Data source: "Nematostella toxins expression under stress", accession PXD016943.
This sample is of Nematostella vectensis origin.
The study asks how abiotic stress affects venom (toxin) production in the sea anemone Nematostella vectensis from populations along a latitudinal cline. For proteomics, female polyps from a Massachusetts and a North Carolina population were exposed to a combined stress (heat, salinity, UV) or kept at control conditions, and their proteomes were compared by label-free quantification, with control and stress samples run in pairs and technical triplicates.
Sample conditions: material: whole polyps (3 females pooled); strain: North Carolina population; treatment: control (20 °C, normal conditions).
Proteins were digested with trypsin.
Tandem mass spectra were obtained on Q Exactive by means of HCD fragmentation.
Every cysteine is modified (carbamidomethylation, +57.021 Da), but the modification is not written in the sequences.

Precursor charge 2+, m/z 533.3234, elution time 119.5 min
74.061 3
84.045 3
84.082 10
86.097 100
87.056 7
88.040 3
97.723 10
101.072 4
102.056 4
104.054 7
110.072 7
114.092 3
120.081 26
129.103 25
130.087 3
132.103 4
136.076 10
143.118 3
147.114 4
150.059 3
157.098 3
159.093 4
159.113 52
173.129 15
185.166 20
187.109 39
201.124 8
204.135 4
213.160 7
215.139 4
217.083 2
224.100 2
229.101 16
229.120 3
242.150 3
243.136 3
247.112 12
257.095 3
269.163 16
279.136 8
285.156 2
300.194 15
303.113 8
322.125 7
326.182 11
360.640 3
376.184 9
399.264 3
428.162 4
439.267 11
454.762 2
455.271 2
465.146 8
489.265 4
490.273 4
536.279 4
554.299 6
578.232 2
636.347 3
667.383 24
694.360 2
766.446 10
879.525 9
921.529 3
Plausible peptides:
- SVLVLDLGHL (confident, 99%)
Formula: C49H84N12O14; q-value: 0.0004; Source protein: Tudor domain-containing protein (NEMVEDRAFT_v1g246510, A7SP53); Location: 723-732; Species: Nematostella vectensis; Specificity: one end was not made by the enzyme
Ion assignments: L/I immonium (86.10); D immonium (88.04); H immonium (110.07); y1-H2O (114.09); y1 (132.10); a2 (159.11); VL-CO internal (185.17); b2 (187.11); LD-CO internal (201.12); VL internal (213.16); LD internal (229.12); y2 (269.16); b3 (300.19); y3 (326.18); b4 (399.26); y4 (439.27); y5-H2O (536.28); y5 (554.30); y6 (667.38); y7 (766.45); y8 (879.53)